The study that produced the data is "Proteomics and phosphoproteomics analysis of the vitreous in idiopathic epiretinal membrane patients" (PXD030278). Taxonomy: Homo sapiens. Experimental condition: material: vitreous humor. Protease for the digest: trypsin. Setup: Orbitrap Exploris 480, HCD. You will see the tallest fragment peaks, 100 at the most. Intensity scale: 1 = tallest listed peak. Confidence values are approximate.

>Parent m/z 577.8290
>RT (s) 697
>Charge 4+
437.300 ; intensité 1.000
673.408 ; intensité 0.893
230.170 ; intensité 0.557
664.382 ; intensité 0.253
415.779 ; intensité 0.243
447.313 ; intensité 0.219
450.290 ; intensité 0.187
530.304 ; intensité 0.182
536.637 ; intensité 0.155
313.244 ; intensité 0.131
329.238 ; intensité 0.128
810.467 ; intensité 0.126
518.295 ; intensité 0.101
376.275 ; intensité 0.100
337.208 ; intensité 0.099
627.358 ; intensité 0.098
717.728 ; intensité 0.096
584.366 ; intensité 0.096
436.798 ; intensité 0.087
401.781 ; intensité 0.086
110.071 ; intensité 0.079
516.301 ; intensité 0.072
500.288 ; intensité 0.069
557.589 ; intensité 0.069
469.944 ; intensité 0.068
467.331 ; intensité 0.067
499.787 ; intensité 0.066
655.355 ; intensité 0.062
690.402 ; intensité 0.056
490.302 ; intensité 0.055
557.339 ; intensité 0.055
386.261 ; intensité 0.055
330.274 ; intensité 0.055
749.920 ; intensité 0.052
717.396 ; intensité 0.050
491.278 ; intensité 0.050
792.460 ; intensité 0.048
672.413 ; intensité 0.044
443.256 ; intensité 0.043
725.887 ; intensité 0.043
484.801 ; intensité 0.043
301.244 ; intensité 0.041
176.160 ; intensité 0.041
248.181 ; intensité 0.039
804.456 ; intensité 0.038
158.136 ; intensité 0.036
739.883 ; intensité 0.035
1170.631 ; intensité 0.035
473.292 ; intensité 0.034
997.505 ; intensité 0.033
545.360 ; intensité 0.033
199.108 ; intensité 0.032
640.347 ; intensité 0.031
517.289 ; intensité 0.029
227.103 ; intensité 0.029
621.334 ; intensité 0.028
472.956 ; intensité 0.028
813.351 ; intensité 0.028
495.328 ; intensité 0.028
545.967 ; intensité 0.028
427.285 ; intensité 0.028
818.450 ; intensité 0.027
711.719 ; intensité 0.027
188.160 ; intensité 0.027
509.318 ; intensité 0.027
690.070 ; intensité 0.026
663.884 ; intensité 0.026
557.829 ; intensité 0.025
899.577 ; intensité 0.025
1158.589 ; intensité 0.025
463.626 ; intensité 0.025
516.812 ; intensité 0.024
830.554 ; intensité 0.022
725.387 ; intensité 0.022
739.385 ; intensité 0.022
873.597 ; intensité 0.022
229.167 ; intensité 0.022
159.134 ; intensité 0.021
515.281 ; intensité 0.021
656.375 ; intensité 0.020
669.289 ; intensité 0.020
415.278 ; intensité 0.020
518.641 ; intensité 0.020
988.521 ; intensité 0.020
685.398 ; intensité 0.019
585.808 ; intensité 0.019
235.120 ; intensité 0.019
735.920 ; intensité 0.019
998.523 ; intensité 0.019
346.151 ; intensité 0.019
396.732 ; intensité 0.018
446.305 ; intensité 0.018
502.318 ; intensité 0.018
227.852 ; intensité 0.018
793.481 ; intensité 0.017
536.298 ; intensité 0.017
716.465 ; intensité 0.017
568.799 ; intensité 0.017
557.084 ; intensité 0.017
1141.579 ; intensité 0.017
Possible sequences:
1. [TMT6plex]-VGSK[TMT6plex]C[Trioxidation]C[Carbamidomethyl]K[TMT6plex]HPEAK[TMT6plex], probability 90%
Chemical formula: C87[13C]16H174N22[15N]4O28S2; Calculated monoisotopic mass: 2307.2850 Da; Share of listed intensity explained: 45%; Bond coverage: 10 of 11; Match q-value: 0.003; Taxon: Homo sapiens; Observed mass: 2307.287 Da; Order not fixed by the main ion series: P9-E10
Peaks accounted for: 673.408 (y4+); 230.170 (tag ion); 664.382 (y7++); 415.779 (b4++); 447.313 (y2+); 329.238 (b1+); 810.467 (y5+); 376.275 (y1+); 337.208 (y4++); 584.366 (y6++); 110.071 (immonium H); 655.355 (internal-C[Carbamidomethyl]K[TMT6plex]H); 386.261 (b2+); 749.920 (b7++); 491.278 (b5++); 792.460 (y5-H2O+); 443.256 (y7+++); 301.244 (a1+); 739.883 (y8++); 473.292 (b3+); 621.334 (b10+++); 545.967 (b8+++); 818.450 (b8++); 830.554 (b4+); 656.375 (y4-NH3+); 669.289 (internal-K[TMT6plex]C[Trioxidation]C[Carbamidomethyl]); 396.732 (y5-H2O++); 502.318 (internal-GSK[TMT6plex]); 1141.579 (b6+)